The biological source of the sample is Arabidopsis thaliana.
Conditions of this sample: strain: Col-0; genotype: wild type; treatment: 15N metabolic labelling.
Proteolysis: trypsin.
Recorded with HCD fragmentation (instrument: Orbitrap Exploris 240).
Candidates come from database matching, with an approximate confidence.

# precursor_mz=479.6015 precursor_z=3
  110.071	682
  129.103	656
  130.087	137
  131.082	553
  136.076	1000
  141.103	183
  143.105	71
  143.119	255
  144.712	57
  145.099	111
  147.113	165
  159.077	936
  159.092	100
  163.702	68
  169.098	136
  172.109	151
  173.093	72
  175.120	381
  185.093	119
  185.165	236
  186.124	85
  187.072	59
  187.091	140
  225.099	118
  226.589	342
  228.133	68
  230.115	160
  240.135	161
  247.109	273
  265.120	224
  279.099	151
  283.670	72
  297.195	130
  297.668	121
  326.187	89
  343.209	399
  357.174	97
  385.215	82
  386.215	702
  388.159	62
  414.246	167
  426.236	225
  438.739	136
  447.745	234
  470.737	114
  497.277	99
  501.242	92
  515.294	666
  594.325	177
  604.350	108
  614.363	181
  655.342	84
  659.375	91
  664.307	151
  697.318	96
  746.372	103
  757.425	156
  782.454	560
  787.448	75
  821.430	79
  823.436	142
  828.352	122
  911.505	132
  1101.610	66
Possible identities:
  SAAPAKEPAVTAPAR - 99%
Modified residues: none; Elemental formula: C62H105N19O20; Calculated monoisotopic mass: 1435.7783 Da; Error: +3.0 ppm; Intensity explained: 40%; Protein match: FCS-Like Zinc finger 6 (FLZ6, Q9SGZ8); Residues: 136-150; Protein's organism: Arabidopsis thaliana; Measured neutral mass: 1435.783 Da
Assigned peaks:
175.120  y1
343.209  y3
172.109  y3 2+
414.246  y4
515.294  y5
614.363  y6
782.454  y8
911.505  y9
604.350  y12 2+
159.077  b2
230.115  b3
655.342  b7
823.436  b9
326.187  y3-NH3
131.082  a2
240.135  int. AAP
297.195  int. PAK
426.236  int. PAKE
594.325  int. PAKEPA